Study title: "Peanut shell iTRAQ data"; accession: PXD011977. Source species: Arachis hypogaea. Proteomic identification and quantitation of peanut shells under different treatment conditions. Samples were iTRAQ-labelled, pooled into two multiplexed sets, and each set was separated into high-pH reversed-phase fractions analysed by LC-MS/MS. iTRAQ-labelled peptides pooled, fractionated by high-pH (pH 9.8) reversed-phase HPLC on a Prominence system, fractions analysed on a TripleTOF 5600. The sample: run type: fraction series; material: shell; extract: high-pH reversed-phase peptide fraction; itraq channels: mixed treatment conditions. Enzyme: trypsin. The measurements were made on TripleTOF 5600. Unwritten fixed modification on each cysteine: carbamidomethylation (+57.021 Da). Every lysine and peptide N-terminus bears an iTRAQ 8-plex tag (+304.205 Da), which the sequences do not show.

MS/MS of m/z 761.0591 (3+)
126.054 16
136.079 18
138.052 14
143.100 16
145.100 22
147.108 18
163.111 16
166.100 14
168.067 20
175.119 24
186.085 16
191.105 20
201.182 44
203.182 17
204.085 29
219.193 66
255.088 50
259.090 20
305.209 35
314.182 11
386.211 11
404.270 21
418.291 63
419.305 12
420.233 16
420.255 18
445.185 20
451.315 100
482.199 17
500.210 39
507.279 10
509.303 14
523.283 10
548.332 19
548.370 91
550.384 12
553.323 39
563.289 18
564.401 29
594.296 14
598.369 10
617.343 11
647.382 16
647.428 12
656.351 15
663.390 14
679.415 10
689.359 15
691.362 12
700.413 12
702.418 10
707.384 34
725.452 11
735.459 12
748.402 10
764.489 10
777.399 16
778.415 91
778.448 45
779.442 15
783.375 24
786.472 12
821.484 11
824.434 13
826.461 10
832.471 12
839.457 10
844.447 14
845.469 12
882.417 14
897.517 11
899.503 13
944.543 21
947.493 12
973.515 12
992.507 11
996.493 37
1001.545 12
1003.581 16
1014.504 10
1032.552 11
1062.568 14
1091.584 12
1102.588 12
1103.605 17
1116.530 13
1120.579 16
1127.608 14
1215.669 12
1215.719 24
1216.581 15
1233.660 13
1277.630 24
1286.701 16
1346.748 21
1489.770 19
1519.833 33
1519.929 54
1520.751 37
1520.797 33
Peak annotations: 451.315 is y1 +K | 548.370 is y2 +P | 663.390 is y3 +D | 844.447 is y12++ | 420.233 is b1 +D | 507.279 is b2 +S | 594.296 is b3 +S | 707.384 is b4 +L | 778.415 is b5 +A | 1277.630 is b9 | 1102.588 is y7-NH3 | 689.359 is b4-H2O | 500.210 is internal PWTD | 305.209 is intact tag
Proposed peptide: DSSLAPWTDLLDDPK
Confidence in the match: 99%
Also possible: none
Chemical formula: C88[13C]14H161N23[15N]2O33 | Monoisotopic mass: 2280.2099 Da | Cleavages seen: 9 of 14 | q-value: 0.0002